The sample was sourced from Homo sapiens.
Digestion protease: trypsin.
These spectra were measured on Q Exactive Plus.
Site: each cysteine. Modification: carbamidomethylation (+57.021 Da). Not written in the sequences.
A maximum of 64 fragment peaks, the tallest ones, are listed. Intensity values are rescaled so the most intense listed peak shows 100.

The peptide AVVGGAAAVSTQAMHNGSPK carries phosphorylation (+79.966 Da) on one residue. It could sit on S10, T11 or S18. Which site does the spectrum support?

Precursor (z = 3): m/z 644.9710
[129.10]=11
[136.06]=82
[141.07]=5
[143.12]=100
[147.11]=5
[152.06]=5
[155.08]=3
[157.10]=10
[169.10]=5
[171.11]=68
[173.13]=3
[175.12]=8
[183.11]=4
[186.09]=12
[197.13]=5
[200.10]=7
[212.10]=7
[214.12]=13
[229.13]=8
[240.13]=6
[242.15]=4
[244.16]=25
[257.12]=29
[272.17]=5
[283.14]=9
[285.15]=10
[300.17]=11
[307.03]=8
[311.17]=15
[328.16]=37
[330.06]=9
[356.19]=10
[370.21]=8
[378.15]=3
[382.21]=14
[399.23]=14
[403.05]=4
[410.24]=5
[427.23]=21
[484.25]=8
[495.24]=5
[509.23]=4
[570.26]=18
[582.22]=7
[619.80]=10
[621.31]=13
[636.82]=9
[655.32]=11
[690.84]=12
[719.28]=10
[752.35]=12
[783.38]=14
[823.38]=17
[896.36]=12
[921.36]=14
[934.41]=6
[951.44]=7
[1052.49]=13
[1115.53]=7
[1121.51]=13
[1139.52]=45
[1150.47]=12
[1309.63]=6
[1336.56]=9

The peptide is AVVGGAAAVSTQAMHNGS[Phospho]PK; the site is S18. Agreement with y5+ at 582.22, y6+ at 719.28 and y8+ at 921.36 is found for S18 but not for T11. The ion evidence from y6+ at 719.28, y8+ at 921.36 and y10+ at 1150.47 matches a modified S18 and not a modification on S10.

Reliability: 0.99
Peaks accounted for: y1-H2O+ (129.10), a2+ (143.12), y1+ (147.11), y3-H3PO4++ (157.10), b2+ (171.11), int(GGA) (186.09), int(QA) (200.10), int(VGG) (214.12), int(AAV) (242.15), y2+ (244.16), int(GGAA) (257.12), int(VGGA) (285.15), y4-H3PO4+ (370.21), y5-H3PO4+ (484.25), y11-H3PO4++ (570.26), y5+ (582.22), y12-H3PO4++ (619.80), y6-H3PO4+ (621.31), y13-H3PO4++ (655.32), y14-H3PO4++ (690.84), y6+ (719.28), y7-H3PO4+ (752.35), y17-H3PO4++ (783.38), y8-H3PO4+ (823.38), y8+ (921.36), y9-H3PO4+ (951.44), y10-H3PO4+ (1052.49), y11-H3PO4+ (1139.52), y10+ (1150.47), y13-H3PO4+ (1309.63), y12+ (1336.56)